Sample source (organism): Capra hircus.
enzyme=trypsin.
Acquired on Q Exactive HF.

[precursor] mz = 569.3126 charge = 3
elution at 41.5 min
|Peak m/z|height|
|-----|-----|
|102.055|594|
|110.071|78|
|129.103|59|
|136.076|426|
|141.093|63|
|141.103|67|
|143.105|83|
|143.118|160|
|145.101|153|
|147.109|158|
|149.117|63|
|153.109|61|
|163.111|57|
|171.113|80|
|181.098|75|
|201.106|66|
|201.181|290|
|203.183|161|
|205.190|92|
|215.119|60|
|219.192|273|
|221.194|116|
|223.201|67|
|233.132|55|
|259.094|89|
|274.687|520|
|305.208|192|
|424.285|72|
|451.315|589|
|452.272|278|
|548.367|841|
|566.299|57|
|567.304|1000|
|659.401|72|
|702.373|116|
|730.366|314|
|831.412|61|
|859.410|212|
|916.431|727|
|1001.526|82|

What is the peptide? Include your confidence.
(itraq8)-FDYEGLEPK(itraq8) (0.99)

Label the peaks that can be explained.
  102.055 immonium E
  136.076 immonium Y
  143.118 int. GL-CO
  171.113 int. GL
  274.687 y(2)++
  305.208 tag ion
  424.285 a(1)
  451.315 y(1)
  548.367 y(2)
  567.304 b(2)
  659.401 y(3)-H2O
  702.373 a(3)
  730.366 b(3)
  831.412 a(4)
  859.410 b(4)
  916.431 b(5)

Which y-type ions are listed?
y1 and y2.

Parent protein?
Phosphoglucomutase 5 (PGM5, A0A452DT03), residues 433 to 441 (shared; other genes: 1).

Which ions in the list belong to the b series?
b2, b3, b4 and b5.

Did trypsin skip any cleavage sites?
None present.